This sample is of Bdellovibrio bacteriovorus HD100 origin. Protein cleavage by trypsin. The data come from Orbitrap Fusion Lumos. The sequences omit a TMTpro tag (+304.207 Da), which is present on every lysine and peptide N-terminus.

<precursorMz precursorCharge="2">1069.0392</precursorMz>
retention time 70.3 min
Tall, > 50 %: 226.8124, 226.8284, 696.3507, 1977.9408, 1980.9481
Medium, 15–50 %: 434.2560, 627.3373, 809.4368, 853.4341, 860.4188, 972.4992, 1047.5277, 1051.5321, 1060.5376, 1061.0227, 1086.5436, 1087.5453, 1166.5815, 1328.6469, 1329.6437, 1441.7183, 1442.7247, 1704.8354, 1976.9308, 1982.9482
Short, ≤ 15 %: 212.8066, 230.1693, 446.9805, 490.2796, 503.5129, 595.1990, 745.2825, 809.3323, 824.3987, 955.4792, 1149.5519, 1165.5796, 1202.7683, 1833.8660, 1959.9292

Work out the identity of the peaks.
490.2796: y4, 627.3373: y5 +H, 853.4341: y7 +PE, 1051.5321: y9 +PT, 1165.5796: y10 +N, 1328.6469: y11 +Y, 1441.7183: y12 +L, 434.2560: b1 +E, 696.3507: b3 +FD, 809.4368: b4 +L, 972.4992: b5 +Y, 1086.5436: b6 +N, 824.3987: b11 2+, 1087.5453: b6 isotope, 1166.5815: y10 isotope, 1329.6437: y11 isotope, 1442.7247: y12 isotope

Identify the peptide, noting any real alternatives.
1) EFDLYNPTPEHAMLR, high, 99%

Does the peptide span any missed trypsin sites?
No missed cleavages.

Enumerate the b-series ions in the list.
b1, b3, b4, b5, b6 and b11.

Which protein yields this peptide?
Isovaleryl-CoA dehydrogenase (Bd1201, Q6MNP2), residues 33 to 47.